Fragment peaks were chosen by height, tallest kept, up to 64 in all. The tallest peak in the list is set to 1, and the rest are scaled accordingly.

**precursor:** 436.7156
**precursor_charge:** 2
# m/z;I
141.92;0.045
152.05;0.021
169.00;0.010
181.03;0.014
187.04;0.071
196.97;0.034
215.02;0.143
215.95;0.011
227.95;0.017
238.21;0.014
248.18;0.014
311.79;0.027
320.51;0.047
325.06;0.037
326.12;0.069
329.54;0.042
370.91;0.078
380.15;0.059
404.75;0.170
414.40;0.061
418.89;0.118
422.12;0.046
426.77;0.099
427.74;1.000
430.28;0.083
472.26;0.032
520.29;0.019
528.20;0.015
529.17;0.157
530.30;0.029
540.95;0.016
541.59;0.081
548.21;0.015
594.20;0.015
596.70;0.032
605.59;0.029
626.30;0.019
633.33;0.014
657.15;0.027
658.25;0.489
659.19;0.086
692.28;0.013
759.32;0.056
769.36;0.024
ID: LTEGM(+15.99)SGR(+6.02) 0.99
Mods: oxidation on M5 and a heavy SILAC label on R8
Molecular formula: C27[13C]6H59N11O14S
Monoisotopic mass: 871.4165 Da
Mass error: +0.2 ppm
Explained intensity: 65%
Measured neutral mass: 871.417 Da
Interpreted peaks: 427.74 [parent-H2O²⁺], 658.25 [y6], 529.17 [y5], 215.02 [b2], 659.19 [y6 M+1], 187.04 [a2], 326.12 [b3-H2O], 380.15 [y7²⁺], 759.32 [y7], 329.54 [y6²⁺], 325.06 [y3], 196.97 [b2-H2O], 472.26 [y4]

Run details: Species of origin: Homo sapiens. Sample details: strain: Flp-In T-REx 293; material: cells; time: 3 h induction. The digest was prepared with trypsin. Acquired on LTQ Orbitrap Elite. The fragment scans are low resolution (about ±0.5 m/z).